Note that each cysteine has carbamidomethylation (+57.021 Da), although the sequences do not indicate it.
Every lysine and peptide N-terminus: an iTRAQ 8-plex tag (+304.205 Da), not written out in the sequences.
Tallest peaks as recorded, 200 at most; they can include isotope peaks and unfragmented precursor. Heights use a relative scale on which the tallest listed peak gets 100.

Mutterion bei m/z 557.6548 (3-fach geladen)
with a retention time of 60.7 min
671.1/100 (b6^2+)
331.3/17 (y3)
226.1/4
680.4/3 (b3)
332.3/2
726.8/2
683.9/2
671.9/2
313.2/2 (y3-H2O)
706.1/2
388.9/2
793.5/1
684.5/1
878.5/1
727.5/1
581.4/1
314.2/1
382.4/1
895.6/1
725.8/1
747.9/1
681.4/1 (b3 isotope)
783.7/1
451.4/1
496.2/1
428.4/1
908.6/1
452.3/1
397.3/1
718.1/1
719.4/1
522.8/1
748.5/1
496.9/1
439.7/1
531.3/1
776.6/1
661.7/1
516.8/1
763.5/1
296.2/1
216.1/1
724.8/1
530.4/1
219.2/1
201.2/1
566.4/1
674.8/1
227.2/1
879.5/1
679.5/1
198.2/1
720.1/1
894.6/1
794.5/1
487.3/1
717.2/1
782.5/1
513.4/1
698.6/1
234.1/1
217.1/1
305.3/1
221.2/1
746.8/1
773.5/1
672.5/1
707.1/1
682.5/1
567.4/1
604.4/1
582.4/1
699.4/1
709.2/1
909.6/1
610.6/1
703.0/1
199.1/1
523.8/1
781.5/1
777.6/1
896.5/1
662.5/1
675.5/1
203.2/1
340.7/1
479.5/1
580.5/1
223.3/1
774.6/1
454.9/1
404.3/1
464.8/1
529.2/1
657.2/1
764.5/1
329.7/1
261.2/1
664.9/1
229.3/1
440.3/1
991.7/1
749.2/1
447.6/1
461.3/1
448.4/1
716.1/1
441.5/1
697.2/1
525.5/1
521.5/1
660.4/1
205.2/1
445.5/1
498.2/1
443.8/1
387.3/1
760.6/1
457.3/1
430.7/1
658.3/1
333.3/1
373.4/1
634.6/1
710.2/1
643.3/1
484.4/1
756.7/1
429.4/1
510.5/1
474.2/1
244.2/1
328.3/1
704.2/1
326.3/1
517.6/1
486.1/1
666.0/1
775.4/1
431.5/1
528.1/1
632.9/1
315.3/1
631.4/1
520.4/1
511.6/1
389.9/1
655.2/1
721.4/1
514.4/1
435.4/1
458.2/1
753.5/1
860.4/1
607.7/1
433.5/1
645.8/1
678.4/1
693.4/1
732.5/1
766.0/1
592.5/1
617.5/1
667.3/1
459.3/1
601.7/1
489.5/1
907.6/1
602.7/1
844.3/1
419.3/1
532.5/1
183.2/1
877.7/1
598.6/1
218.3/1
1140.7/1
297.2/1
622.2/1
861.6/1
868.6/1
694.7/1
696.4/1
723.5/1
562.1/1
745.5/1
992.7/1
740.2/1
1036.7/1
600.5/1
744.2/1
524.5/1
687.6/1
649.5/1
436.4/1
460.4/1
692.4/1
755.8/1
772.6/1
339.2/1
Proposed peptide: FEVLDKPQS
Probability correct: 99%
Alternatives: nothing close
PTMs: only the fixed ones
Calculated monoisotopic mass: 1669.9500 Da
Explained intensity: 64%
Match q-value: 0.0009
Source protein: ATP synthase peripheral stalk subunit F6, mitochondrial (Atp5pf, P21571)
Location: 100-108
Precursor neutral mass: 1669.943 Da
Order taken from the database: F1-V3, L4-K6, P7-S9

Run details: Sample: Rattus rattus. Recorded for this sample: material: INS-1E insulinoma cells; strain: INS-1E. Proteolytic enzyme: trypsin. MS/MS on LTQ Orbitrap Velos, fragmentation by CID. The fragment scans are low resolution (about ±0.5 m/z).